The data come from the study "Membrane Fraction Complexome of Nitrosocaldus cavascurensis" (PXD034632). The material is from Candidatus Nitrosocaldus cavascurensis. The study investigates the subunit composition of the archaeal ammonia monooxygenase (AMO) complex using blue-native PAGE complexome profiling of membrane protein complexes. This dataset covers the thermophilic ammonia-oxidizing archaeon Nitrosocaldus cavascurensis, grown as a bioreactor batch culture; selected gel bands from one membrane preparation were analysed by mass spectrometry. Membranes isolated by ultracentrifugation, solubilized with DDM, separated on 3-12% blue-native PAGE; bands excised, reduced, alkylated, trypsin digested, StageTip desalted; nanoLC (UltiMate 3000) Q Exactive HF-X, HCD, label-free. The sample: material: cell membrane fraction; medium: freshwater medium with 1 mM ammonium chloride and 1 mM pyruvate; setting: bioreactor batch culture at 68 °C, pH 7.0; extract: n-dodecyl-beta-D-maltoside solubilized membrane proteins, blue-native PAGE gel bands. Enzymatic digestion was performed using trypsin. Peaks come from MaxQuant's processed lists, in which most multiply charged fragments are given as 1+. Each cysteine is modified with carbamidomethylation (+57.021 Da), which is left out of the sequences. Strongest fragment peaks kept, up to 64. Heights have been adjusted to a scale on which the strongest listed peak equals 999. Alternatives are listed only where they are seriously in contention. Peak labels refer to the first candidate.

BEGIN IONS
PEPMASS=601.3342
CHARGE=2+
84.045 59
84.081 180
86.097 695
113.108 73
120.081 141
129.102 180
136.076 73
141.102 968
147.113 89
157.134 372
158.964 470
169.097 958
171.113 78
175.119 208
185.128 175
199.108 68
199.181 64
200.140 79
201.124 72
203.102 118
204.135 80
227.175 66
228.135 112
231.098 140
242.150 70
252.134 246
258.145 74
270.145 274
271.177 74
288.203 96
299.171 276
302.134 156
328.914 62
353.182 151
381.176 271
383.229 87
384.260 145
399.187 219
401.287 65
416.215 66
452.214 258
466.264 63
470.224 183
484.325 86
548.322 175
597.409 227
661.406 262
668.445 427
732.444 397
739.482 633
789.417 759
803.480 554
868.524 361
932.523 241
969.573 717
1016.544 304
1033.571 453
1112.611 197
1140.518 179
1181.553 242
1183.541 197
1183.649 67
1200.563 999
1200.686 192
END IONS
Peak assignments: 84.045 [Imm-E-H2O], 86.097 [Imm-L/I], 141.102 [a2], 157.134 [int(AI-CO)], 169.097 [b2], 175.119 [y1], 185.128 [int(AI)], 199.181 [int(IL-CO)], 203.102 [int(TE-CO)], 227.175 [int(IL)], 231.098 [int(TE)], 242.150 [a3], 252.134 [b3-H2O], 270.145 [b3], 271.177 [y2-NH3], 288.203 [y2], 302.134 [int(ATE)], 381.176 [b4-H2O], 384.260 [y3-NH3], 399.187 [b4], 401.287 [y3], 452.214 [b5-H2O], 470.224 [b5], 484.325 [y4-CH4SO], 548.322 [y4], 597.409 [y5-CH4SO], 661.406 [y5], 668.445 [y6-CH4SO], 732.444 [y6], 739.482 [y7-CH4SO], 803.480 [y7], 868.524 [y8-CH4SO], 932.523 [y8], 969.573 [y9-CH4SO], 1016.544 [y9-NH3], 1033.571 [y9]
Suggested sequence: [Delta:H(2)C(2)]-AATEAAIM[Oxidation]ILR
Estimated probability: 85%
Modifications: an acetaldehyde adduct on the N-terminus and oxidation on M8 | Precursor error: +0.2 ppm | Bonds covered: 9 of 10 | Organism: Candidatus Nitrosocaldus | Precursor neutral mass: 1200.654 Da